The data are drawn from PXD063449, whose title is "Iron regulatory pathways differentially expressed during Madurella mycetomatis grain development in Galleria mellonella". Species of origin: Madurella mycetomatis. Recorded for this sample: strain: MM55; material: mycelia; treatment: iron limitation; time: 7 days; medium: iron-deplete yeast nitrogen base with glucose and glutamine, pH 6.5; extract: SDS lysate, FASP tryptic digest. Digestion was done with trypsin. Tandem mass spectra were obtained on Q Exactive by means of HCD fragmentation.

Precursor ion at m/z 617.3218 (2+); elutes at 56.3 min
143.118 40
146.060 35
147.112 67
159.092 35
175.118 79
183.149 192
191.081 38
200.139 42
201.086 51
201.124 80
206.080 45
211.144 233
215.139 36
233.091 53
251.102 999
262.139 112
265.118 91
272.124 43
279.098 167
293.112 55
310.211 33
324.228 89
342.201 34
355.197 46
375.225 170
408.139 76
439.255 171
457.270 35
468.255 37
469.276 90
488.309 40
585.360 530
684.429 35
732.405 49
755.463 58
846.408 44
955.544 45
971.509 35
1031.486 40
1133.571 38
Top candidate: DYEAAVPLLDK
Confidence: 99%
Mods: none
Chemical formula: C56H88N12O19
Error: +0.1 ppm
Share of listed intensity explained: 81%
Protein: Protein SGT1 A (MMYC01_204879, A0A175W2N7)
Species: Madurella mycetomatis
Observed mass: 1232.629 Da
Annotated peaks: 147.112 = y_1, 262.139 = y_2, 375.225 = y_3, 488.309 = y_4, 585.360 = y_5, 684.429 = y_6, 755.463 = y_7, 955.544 = y_9, 279.098 = b_2, 408.139 = b_3, 469.276 = y_9-18^2+, 251.102 = a_2, 183.149 = int(PL-28), 201.086 = int(EA), 211.144 = int(PL), 265.118 = int(YE-28), 272.124 = int(EAA), 293.112 = int(YE), 310.211 = int(VPL), 324.228 = int(PLL), 342.201 = int(LLD), 439.255 = int(PLLD)